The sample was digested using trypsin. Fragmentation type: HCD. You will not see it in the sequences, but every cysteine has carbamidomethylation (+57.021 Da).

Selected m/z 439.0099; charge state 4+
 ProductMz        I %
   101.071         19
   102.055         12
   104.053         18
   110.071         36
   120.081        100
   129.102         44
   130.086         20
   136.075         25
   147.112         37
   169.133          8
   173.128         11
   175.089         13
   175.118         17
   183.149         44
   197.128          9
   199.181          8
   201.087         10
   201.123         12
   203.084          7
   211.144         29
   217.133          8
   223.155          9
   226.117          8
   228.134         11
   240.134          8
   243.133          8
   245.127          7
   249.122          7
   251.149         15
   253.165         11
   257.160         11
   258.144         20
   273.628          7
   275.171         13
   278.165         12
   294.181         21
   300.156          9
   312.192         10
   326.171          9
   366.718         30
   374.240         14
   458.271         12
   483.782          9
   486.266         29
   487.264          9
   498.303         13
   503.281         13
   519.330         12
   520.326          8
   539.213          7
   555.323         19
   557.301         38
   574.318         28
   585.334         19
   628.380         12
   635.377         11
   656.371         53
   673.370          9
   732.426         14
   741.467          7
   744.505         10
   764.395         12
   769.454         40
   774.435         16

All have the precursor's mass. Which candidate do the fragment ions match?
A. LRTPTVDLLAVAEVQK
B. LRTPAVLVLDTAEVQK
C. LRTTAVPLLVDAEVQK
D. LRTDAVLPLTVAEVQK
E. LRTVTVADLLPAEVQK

LRTDAVLPLTVAEVQK, labeled D. Matching the b and y ions to the spectrum gives 5 for A, 5 for B, 5 for C, 10 for D and 6 for E.

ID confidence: 99%
Marked peaks:
147.112 y1
275.171 y2
374.240 y3
503.281 y4
574.318 y5
774.435 y7
486.266 b4
557.301 b5
656.371 b6
769.454 b7
129.102 y1-H2O
130.086 y1-NH3
257.160 y2-H2O
258.144 y2-NH3
483.782 y9-H2O++
253.165 b2-NH3
458.271 a4
628.380 a6
294.181 internal PLT-H2O
300.156 internal VAE
312.192 internal PLT
101.071 imm. Q
102.055 imm. E